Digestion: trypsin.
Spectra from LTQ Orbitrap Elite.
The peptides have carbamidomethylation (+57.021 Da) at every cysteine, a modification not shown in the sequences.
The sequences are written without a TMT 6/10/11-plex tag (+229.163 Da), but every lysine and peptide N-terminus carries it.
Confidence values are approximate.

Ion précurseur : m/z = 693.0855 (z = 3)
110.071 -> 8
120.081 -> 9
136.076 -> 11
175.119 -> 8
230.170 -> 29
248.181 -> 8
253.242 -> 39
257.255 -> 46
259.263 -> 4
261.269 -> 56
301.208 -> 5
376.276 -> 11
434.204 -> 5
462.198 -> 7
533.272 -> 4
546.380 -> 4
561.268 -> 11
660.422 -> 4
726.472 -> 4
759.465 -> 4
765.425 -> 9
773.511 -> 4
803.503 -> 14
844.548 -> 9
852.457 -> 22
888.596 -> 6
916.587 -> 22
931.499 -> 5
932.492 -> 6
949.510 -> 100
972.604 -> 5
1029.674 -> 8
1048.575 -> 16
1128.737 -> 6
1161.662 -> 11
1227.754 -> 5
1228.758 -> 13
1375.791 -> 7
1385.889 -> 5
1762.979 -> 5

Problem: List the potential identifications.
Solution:
#1 KDTIIVPSGGYVITR, secure, 99%

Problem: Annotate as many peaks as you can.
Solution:
ion	m/z
y1	175.119
y7	765.425
y8	852.457
y9	949.510
y10	1048.575
y11	1161.662
y13	1375.791
b3	803.503
b4	916.587
b5	1029.674
b6	1128.737
y9-H2O	931.499
y9-NH3	932.492
a4	888.596
internal-PSGGY	462.198
internal-PSGGYV	561.268
imm Y	136.076
tag ion	230.170